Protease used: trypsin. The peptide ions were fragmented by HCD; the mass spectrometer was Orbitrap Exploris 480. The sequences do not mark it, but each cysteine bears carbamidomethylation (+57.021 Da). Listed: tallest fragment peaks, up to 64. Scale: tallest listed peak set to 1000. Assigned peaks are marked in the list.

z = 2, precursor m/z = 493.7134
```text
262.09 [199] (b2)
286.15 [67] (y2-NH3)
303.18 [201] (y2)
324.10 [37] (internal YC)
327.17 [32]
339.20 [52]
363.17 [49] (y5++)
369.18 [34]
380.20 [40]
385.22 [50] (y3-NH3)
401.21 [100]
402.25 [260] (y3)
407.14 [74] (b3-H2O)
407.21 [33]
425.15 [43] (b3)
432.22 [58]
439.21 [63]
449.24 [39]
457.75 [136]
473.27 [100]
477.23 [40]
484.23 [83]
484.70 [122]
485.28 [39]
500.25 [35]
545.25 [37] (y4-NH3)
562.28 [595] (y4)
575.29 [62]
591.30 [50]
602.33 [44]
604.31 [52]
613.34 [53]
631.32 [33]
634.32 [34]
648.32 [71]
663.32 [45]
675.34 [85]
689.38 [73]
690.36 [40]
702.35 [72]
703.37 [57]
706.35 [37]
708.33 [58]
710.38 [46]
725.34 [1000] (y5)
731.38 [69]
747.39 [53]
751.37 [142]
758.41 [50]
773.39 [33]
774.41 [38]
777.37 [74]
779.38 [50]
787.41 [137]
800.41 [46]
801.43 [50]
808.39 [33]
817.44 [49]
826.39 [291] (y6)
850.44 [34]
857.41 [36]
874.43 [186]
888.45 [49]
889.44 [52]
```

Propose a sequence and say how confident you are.
CTYCVQR
P(correct): 99%

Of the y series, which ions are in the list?
y2, y3, y4, y5 and y6.

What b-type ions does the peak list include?
b2 and b3.